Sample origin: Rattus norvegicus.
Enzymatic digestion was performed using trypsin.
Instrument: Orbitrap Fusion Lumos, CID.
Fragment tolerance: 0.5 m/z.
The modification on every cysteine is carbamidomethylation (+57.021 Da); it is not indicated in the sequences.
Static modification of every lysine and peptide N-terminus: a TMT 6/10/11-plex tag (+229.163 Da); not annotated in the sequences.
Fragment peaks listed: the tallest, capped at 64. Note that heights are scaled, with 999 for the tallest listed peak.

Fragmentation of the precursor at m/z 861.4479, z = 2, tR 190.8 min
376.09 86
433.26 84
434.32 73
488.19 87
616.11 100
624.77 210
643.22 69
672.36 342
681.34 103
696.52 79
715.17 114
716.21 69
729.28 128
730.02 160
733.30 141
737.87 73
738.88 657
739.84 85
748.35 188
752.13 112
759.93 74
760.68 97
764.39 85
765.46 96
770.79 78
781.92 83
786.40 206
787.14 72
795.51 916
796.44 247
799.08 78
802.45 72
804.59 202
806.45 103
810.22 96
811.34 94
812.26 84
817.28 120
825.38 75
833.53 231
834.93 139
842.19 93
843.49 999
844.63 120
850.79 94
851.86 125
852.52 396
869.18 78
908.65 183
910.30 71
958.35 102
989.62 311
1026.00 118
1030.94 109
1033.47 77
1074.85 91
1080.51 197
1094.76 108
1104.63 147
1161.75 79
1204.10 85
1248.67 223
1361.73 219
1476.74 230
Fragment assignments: {"733.30": "y7+", "748.35": "b4+", "989.62": "b6+ +IQ", "1104.63": "b7+ +D", "1161.75": "b8+ +G", "1248.67": "b9+ +S", "1361.73": "b10+ +L", "1476.74": "b11+ +D", "843.49": "b5-H2O+", "833.53": "a5+", "852.52": "precursor-H2O++", "844.63": "b5-H2O+ isotope"}
Suggested sequence: IYQNIQDGSLDLN (very high, 99%)
Mods: only the fixed ones; Molecular formula: C72[13C]4H121N18[15N]O26; Monoisotopic mass: 1720.8835 Da; Precursor error: -1.3 ppm; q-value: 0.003; Protein: Ras-related protein Rab-14 (Rab14, P61107); Protein positions: 172-184; Species: Rattus norvegicus; Precursor neutral mass: 1720.881 Da; Residues whose order the peaks leave open: I1-N4, I5-Q6, L12-N13